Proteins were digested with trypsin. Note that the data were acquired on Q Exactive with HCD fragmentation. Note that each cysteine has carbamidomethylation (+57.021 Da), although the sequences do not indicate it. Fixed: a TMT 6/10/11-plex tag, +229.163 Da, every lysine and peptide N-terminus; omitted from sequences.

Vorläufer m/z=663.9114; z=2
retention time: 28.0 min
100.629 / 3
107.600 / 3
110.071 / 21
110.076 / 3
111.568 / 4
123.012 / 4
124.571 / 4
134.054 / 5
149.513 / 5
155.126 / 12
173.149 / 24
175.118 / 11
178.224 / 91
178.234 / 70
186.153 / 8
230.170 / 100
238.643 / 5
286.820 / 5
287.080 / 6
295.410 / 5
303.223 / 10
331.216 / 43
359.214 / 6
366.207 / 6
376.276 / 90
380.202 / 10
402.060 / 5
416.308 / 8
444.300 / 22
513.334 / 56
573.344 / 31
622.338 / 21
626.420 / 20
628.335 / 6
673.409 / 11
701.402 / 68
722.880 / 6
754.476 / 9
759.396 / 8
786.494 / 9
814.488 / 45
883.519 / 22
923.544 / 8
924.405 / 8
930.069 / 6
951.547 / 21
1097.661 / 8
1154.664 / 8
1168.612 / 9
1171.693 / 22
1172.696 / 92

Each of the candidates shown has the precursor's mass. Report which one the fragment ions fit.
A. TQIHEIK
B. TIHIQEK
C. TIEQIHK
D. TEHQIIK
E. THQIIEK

Answer: C
Ion matches (b and y): 3 for A, 5 for B, 11 for C, 3 for D and 3 for E.

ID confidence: very high, 99%
Fragment annotation:
m/z 110.071: imm(H)
m/z 230.170: tag ion
m/z 303.223: a1
m/z 331.216: b1
m/z 376.276: y1
m/z 416.308: a2
m/z 444.300: b2
m/z 513.334: y2
m/z 573.344: b3
m/z 626.420: y3
m/z 673.409: a4
m/z 701.402: b4
m/z 754.476: y4
m/z 786.494: a5
m/z 814.488: b5
m/z 883.519: y5
m/z 923.544: a6
m/z 951.547: b6